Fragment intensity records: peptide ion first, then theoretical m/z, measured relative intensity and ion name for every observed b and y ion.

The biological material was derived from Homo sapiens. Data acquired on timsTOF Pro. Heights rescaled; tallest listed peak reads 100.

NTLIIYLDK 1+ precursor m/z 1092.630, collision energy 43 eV
442.266  69 [b4]
555.350  88 [b5]
651.371  61 [y5]
831.497  92 [b7]
877.539  100 [y7]

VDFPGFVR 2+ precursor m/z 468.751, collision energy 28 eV
215.103  45 [b2]
478.277  44 [y4]
575.330  100 [y5]
663.314  28 [b6]
722.398  41 [y6]
837.425  37 [y7]

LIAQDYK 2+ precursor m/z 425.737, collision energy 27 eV
310.176  39 [y2]
425.203  36 [y3]
553.262  23 [y4]
624.299  100 [y5]
737.383  70 [y6]

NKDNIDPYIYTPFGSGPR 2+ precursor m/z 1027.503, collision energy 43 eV
472.215  100 [b4]
585.299  78 [b5]
700.326  36 [b6]
981.479  29 [y9]
1073.526  38 [b9]
1257.626  41 [y11]

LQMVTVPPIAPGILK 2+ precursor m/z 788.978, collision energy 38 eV
242.150  5 [b2]
373.190  25 [b3]
472.259  44 [b4]
527.355  37 [y5]
573.307  39 [b5]
598.392  27 [y6]
672.375  29 [b6]
808.529  35 [y8]
905.582  100 [y9]
1004.650  33 [y10]
1105.698  28 [y11]
1204.766  77 [y12]
1335.807  29 [y13]

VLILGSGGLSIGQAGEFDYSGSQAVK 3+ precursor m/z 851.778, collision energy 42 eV
326.244  34 [b3]
439.328  30 [b4]
496.349  16 [b5]
532.309  29 [y5]
589.330  34 [y6]
644.296  41 [y12++]
676.362  100 [y7]
697.424  33 [b8]
810.508  28 [b9]
839.426  36 [y8]
872.413  33 [y17++]
897.540  26 [b10]
928.955  26 [y18++]
954.453  24 [y9]
957.466  22 [y19++]
1010.624  11 [b11]
1058.003  42 [y22++]
1067.646  44 [b12]
1101.521  21 [y10]
1195.704  19 [b13]
1230.564  18 [y11]
1266.742  28 [b14]
1287.585  19 [y12]
1358.622  28 [y13]
1543.702  22 [y15]

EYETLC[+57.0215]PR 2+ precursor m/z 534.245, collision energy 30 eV
272.172  89 [y2]
432.202  69 [y3]
545.286  81 [y4]
646.334  100 [y5]
775.377  86 [y6]

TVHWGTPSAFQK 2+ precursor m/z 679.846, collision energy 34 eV
275.171  24 [y2]
338.182  35 [b3]
493.277  27 [y4]
524.262  42 [b4]
581.283  58 [b5]
677.362  51 [y6]
682.331  55 [b6]
778.409  100 [y7]
835.431  31 [y8]
937.453  10 [b9]
1021.510  14 [y9]
1158.569  57 [y10]

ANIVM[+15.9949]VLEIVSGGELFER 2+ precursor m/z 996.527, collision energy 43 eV
299.171  34 [b3]
451.230  62 [y3]
545.275  71 [b5]
644.344  74 [b6]
750.378  98 [y6]
757.428  59 [b7]
807.400  70 [y7]
886.470  28 [b8]
894.432  74 [y8]
993.500  59 [y9]
999.554  45 [b9]
1106.584  100 [y10]
1235.627  51 [y11]
1348.711  56 [y12]
1594.815  20 [y14]

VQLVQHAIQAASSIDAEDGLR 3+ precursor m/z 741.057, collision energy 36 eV
544.814  87 [b10++]
589.294  65 [y5]
660.331  86 [y6]
775.358  43 [y7]
888.442  88 [y8]
889.525  73 [b8]
891.442  100 [y17++]
1017.584  89 [b9]
1133.543  59 [y11]

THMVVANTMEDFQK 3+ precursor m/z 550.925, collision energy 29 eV
370.154  77 [b3]
422.240  51 [y3]
427.713  49 [b8++]
469.223  46 [b4]
537.267  52 [y4]
568.291  100 [b5]
639.328  93 [b6]
666.309  55 [y5]
688.802  72 [b12++]
753.371  55 [b7]
797.350  74 [y6]
854.419  36 [b8]
898.398  15 [y7]
1229.529  38 [b11]

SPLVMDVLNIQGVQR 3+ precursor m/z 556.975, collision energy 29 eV
298.176  62 [b3]
303.178  100 [y2]
397.245  81 [b4]
459.267  75 [y4]
587.326  62 [y5]
643.312  59 [b6]
700.410  90 [y6]
742.380  46 [b7]
814.453  29 [y7]
855.464  40 [b8]
927.537  58 [y8]
969.507  34 [b9]

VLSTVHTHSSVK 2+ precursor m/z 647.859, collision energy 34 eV
300.192  55 [b3]
333.213  52 [y3]
420.245  64 [y4]
557.304  36 [y5]
637.367  35 [b6]
658.352  44 [y6]
738.414  41 [b7]
795.411  100 [y7]
875.473  93 [b8]
894.479  15 [y8]
995.527  34 [y9]
1049.537  25 [b10]
1082.559  41 [y10]
1148.606  32 [b11]
1195.643  45 [y11]